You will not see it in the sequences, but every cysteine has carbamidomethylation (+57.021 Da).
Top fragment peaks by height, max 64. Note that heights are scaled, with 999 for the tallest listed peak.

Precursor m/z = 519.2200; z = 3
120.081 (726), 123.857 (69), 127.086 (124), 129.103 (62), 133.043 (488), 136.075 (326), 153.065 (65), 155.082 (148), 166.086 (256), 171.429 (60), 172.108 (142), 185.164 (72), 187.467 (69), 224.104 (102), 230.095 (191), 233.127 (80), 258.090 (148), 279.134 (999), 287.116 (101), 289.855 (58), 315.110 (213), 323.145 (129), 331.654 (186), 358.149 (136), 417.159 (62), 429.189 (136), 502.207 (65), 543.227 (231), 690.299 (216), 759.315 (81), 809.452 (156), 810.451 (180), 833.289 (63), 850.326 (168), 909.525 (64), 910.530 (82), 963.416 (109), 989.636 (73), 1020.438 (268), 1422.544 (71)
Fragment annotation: 120.08 -> F immonium; 127.09 -> internal GP-CO; 133.04 -> C(cam) immonium; 136.08 -> Y immonium; 155.08 -> internal GP; 230.10 -> internal PC-CO; 258.09 -> internal PC; 279.13 -> y2; 315.11 -> internal GPC; 323.15 -> internal HAN; 358.15 -> b3; 417.16 -> b7-NH3(2+); 429.19 -> b4; 502.21 -> b9-NH3(2+); 543.23 -> b5; 690.30 -> b6; 850.33 -> b7; 963.42 -> b8; 1020.44 -> b9
Interpretation: GYHANFCLGPCPY - 99%
Mods: only the fixed ones
Theoretical neutral mass: 1554.6384 Da
Mass error: -0.2 ppm
Explained intensity: 70%
Cleavages seen: 8 of 12
Observed mass: 1554.638 Da
Peptide ends: one end was not made by the enzyme
Residues whose order the peaks leave open: G1-H3, P10-C11, P12-Y13

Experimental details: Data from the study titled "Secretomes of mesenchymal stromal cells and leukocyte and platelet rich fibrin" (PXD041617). Sample organism: Homo sapiens. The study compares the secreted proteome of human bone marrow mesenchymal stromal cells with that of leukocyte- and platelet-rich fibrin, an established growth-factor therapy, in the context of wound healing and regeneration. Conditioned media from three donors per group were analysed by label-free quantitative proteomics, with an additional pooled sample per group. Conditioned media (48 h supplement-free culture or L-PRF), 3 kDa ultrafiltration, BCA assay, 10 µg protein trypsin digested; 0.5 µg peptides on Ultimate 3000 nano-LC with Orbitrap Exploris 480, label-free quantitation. Sample details: material: L-PRF conditioned medium; extract: conditioned medium, 3 kDa ultrafiltration. Cleavage enzyme: trypsin. Fragmentation technique: HCD.